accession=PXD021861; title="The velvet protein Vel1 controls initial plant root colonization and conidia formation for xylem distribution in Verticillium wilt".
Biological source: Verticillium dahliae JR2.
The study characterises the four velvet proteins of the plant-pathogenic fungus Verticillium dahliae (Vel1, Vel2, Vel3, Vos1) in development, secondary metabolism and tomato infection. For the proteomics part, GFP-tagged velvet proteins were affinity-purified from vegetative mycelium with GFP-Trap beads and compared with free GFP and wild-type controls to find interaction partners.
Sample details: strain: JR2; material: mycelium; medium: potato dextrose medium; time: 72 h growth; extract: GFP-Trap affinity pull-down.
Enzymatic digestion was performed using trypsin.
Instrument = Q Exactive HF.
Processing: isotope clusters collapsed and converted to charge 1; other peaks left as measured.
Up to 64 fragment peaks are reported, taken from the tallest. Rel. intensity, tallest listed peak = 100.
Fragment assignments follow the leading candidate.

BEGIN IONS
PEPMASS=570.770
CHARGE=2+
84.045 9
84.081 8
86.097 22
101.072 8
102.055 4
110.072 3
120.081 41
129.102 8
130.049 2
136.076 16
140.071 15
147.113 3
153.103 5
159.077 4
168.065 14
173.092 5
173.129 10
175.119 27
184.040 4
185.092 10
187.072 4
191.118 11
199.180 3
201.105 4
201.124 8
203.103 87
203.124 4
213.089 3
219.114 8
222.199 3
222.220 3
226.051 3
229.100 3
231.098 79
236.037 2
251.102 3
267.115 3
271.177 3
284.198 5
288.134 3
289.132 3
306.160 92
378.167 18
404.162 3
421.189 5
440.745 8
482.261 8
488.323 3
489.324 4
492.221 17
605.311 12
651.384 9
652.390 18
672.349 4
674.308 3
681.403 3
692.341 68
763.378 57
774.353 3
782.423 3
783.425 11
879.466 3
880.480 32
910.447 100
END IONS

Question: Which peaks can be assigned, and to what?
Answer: y1 +R (175.119); y2 +M (306.160); y3 +D (421.189); y4 +A (492.221); y5 +L (605.311); y6 +S (692.341); y7 +A (763.378); y8 +F (910.447); b2 +TE (231.098); b3 +F (378.167); y2-NH3 (289.132); y3-NH3 (404.162); b2-H2O (213.089); a2 (203.103); int. AS (159.077); int. SL-CO (173.129); int. AD (187.072); int. FA-CO (191.118); int. SL (201.124); int. FA (219.114); imm E-H2O (84.045); imm L/I (86.097); imm E (102.055); imm F (120.081)

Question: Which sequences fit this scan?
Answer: TEFASLADMR
Est. probability: 0.99

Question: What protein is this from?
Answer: Stress-response A/B barrel domain-containing protein (BJF96_g3860, A0A2J8EEQ1), residues 156 to 165.

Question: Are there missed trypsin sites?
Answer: There are none.